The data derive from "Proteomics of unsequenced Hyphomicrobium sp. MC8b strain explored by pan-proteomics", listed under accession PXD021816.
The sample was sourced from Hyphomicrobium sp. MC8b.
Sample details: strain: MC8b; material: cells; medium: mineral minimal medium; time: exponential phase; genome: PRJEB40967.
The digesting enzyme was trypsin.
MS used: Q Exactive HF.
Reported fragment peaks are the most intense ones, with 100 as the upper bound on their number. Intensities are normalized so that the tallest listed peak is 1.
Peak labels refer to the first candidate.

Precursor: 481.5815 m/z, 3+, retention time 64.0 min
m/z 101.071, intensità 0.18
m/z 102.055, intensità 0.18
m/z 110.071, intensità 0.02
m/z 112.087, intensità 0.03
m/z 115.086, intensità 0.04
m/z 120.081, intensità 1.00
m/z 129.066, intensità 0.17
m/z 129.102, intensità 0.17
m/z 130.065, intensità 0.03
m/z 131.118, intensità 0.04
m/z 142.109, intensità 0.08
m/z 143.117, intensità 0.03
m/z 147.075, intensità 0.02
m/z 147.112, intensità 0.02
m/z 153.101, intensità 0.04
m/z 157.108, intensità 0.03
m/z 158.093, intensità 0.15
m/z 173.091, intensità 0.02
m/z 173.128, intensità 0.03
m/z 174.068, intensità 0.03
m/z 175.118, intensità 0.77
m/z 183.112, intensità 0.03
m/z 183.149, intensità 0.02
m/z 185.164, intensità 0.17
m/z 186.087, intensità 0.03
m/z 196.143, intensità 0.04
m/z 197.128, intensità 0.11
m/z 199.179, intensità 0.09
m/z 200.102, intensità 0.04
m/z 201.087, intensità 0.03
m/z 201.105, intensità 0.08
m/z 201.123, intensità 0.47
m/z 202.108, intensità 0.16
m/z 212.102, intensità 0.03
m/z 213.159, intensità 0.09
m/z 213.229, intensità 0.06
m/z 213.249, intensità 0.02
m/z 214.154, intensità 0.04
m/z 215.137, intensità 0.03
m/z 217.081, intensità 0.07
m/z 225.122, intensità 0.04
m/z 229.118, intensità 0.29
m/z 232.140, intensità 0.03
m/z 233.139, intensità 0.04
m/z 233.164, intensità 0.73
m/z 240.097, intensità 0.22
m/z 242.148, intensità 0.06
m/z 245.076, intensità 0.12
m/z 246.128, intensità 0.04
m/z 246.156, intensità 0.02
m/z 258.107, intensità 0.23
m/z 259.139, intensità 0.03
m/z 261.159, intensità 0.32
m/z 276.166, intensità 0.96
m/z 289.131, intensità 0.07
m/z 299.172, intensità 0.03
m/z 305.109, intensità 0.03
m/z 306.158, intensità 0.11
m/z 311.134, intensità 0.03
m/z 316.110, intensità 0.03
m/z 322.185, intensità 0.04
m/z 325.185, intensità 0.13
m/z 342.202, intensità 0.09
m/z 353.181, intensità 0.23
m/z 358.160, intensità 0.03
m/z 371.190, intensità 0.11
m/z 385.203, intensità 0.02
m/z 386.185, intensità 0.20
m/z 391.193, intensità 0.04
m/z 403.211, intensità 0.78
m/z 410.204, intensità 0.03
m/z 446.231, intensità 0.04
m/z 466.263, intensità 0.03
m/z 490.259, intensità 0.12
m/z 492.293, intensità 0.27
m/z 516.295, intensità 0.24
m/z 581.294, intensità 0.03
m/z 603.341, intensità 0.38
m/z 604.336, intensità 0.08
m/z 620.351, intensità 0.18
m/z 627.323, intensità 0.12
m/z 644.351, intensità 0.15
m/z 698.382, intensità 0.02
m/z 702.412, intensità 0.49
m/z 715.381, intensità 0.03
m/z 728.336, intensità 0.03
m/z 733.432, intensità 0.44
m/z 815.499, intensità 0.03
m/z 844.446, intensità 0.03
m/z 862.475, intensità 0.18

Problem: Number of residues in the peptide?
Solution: 12 amino acid residues.

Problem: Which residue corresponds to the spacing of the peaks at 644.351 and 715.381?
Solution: The match is alanine (A): gap 71.030, residue mass 71.037.

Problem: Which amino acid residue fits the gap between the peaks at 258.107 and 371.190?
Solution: The spacing comes out at 113.083. That corresponds to leucine or isoleucine (L/I), residue mass 113.084.

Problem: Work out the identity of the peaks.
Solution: 175.12: y1, 306.16: y2, 403.21: y3, 202.11: y3 2+, 516.30: y4, 644.35: y5, 715.38: y6, 258.11: b2, 371.19: b3, 728.34: b6, 157.11: y1-H2O, 158.09: y1-NH3, 289.13: y2-NH3, 385.20: y3-H2O, 386.19: y3-NH3, 627.32: y5-NH3, 240.10: b2-H2O, 353.18: b3-H2O, 466.26: b4-H2O, 581.29: b5-H2O, 102.06: a1, 316.11: internal DEA, 342.20: internal IID, 358.16: internal IDE, 101.07: immonium Q, 112.09: immonium R-NH3

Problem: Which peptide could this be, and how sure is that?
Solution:
1) EQIIDEAQLPMR [confident, 99%]

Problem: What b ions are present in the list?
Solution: b2, b3 and b6.

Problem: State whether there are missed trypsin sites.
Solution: There are none.